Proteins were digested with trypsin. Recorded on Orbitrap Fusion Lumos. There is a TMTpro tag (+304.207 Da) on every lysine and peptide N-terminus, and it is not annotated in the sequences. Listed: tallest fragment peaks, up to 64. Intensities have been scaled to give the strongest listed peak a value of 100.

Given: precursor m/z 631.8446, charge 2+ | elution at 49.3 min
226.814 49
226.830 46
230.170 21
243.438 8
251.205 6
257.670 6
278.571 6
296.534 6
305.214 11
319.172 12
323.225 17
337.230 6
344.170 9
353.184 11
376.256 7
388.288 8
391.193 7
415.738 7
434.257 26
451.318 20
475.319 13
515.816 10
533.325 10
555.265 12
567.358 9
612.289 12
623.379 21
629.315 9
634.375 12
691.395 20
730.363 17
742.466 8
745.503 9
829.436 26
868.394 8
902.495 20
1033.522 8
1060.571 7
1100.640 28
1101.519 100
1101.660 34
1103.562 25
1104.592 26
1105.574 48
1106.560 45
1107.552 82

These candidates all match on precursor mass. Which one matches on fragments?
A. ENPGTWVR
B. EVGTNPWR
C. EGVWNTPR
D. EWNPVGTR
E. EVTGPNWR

EVTGPNWR, choice E. Matched fragment ions of the b and y series: 2 for A, 6 for B, 2 for C, 2 for D and 8 for E.

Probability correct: 0.99
Marked peaks: 629.315 is y5; 730.363 is y6; 829.436 is y7; 434.257 is b1; 533.325 is b2; 634.375 is b3; 691.395 is b4; 902.495 is b6; 344.170 is y2-NH3; 555.265 is y4-NH3; 612.289 is y5-NH3; 305.214 is intact tag